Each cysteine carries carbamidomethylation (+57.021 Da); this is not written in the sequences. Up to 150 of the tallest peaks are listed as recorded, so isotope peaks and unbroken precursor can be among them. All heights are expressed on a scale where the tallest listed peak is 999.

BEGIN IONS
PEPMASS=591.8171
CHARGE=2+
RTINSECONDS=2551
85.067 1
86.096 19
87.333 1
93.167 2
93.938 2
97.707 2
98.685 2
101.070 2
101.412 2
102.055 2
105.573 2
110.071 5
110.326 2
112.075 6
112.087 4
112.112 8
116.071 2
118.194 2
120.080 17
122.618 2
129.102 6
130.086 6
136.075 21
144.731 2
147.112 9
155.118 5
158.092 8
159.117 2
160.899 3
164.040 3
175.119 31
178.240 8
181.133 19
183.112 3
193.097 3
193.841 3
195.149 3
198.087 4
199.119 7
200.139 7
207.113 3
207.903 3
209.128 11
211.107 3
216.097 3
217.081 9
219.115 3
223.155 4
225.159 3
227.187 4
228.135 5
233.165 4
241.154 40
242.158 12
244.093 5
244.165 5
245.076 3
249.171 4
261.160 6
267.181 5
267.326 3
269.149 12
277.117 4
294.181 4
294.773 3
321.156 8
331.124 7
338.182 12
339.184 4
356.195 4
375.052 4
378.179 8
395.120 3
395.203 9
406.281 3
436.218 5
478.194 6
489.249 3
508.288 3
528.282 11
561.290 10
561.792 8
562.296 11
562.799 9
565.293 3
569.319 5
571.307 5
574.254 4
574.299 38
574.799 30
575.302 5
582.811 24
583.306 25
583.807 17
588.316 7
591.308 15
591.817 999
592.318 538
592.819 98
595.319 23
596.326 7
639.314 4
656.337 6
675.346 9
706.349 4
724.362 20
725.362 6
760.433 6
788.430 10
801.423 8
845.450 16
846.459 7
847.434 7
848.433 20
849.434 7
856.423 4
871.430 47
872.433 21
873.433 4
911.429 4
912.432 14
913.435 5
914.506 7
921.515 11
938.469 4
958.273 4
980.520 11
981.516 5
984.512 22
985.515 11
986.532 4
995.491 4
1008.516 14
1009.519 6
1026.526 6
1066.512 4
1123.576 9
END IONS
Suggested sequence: (ac)-RIFESLGYR (0.90)
Precursor error: +0.3 ppm; Explained intensity: 79%; Cleavages seen: 8 of 8; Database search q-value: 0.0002; Residues whose order the peaks leave open: none
Peak annotations: y1+ (175.119), y2+ (338.182), y3+ (395.203), y4+ (508.288), y5+ (595.319), y6+ (724.362), y7+ (871.430), y7++ (436.218), y8+ (984.512), b1+ (199.119), b4+ (588.316), b5+ (675.346), b6+ (788.430), b7+ (845.450), b8+ (1008.516), y1-NH3+ (158.092), y2-NH3+ (321.156), y3-NH3+ (378.179), y6-H2O+ (706.349), a6+ (760.433), a8+ (980.520), parent-H2O++ (582.811), parent-NH3++ (583.306), parent++ (591.817), internal ES (217.081), internal IF-CO (233.165), internal IF (261.160), internal FE (277.117), immonium L/I (86.096), immonium E (102.055), immonium R-NH3 (112.087), immonium F (120.080), immonium Y (136.075), y2+ iso1 (339.184), parent-NH3++ iso1 (583.807), parent++ iso1 (592.318), parent++ iso2 (592.819), y5+ iso1 (596.326), y6+ iso1 (725.362), b7+ iso1 (846.459), y7+ iso1 (872.433), y7+ iso2 (873.433), a8+ iso1 (981.516), y8+ iso1 (985.515), b8+ iso1 (1009.519)

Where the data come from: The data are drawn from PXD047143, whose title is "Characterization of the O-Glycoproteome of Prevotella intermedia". Material from Prevotella intermedia ATCC 25611 = DSM 20706 was analysed. Sample conditions: strain: ATCC 25611. Peptides were generated by digestion with trypsin. Run on Orbitrap Fusion Lumos, fragmented with HCD.